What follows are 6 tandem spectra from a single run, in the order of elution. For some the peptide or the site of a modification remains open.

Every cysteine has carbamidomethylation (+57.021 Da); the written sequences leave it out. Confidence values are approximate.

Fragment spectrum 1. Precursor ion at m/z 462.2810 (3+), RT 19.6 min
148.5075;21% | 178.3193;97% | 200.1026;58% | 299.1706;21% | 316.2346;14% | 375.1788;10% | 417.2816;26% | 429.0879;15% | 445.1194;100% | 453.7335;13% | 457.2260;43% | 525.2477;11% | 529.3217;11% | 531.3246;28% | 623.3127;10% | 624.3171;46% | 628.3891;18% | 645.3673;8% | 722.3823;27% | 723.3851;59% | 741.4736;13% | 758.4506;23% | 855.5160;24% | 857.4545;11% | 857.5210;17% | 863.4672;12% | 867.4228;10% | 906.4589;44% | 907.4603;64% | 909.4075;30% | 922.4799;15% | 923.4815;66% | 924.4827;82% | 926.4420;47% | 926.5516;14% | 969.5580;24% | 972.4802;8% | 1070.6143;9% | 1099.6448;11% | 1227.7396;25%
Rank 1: KLGTNNIVLEKR
Certainty: 99%
Peak annotations:
531.3246 → c5
417.2816 → c4
1227.7396 → c11
969.5580 → z8
855.5160 → z7
758.4506 → c7
628.3891 → z5
857.5210 → c8
316.2346 → c3
741.4736 → z6
529.3217 → z4
1099.6448 → c10
1070.6143 → z9
645.3673 → c6

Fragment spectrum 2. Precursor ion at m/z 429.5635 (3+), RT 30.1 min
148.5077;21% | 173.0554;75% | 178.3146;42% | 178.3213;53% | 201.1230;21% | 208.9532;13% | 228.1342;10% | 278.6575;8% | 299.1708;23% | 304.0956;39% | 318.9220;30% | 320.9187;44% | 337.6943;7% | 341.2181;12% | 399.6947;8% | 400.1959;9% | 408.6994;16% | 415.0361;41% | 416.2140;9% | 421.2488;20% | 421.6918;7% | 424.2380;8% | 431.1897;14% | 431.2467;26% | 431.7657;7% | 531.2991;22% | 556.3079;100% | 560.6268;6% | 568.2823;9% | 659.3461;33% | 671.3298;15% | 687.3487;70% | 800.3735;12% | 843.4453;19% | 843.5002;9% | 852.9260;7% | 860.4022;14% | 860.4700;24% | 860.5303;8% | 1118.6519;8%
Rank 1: not identified

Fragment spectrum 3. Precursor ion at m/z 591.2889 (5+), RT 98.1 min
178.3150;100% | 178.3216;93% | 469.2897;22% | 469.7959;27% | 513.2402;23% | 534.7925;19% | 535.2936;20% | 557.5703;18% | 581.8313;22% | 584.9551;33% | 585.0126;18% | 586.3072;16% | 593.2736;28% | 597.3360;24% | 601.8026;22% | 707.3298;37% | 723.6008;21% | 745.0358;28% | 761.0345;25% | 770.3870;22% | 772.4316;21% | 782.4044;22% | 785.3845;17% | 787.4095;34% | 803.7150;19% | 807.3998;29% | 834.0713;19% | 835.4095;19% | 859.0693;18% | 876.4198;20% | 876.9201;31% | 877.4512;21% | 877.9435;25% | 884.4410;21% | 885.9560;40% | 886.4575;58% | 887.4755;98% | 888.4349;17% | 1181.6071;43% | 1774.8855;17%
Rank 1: unassigned

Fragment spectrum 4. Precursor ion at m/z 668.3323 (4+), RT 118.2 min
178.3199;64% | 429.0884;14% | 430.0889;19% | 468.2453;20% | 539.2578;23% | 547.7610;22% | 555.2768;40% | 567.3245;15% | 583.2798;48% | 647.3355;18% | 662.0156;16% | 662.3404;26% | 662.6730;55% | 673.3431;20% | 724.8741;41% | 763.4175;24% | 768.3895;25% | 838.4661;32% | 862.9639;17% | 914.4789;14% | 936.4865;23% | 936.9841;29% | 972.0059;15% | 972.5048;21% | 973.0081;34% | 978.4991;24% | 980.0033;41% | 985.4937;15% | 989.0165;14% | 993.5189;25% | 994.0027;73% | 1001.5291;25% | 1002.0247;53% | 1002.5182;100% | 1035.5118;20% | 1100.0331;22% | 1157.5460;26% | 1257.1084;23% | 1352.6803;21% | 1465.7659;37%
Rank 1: unknown

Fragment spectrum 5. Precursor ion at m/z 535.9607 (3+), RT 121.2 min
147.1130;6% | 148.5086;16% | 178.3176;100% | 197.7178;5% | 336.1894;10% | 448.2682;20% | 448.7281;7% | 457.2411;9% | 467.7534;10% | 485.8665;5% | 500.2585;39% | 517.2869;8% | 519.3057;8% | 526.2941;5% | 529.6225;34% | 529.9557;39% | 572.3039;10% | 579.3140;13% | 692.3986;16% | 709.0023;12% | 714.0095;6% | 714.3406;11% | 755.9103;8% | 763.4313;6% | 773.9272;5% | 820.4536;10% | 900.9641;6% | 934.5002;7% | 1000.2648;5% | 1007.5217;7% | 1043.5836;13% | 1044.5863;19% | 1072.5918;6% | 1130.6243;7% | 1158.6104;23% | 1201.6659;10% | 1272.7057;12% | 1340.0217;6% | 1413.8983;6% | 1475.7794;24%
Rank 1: unassigned
A peptide near this m/z would explain some peaks: TGASAALVNGAIDAFVK (3+, m/z 535.63): y1 147.1130, b7 572.3039, y5 579.3140, y6 692.3986, y7 763.4313, y8 820.4536, y9 934.5002

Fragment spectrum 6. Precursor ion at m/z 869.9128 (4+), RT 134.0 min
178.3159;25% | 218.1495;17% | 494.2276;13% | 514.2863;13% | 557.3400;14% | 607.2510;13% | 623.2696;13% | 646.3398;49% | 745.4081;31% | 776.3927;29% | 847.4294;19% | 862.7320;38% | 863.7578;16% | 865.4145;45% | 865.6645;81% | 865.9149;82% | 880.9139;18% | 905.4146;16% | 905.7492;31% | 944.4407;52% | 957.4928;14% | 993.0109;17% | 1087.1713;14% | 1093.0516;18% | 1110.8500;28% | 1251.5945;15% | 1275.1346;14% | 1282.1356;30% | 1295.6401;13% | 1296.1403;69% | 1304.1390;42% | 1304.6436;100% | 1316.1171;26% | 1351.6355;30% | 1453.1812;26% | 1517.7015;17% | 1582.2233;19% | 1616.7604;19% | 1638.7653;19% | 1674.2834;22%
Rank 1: no reliable match

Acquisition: Experimental condition: organism: Homo sapiens; method: Orbitrap Fusion Lumos, trypsin digest, EThcD. Proteins were proteolysed with trypsin. Spectra were acquired by EThcD fragmentation.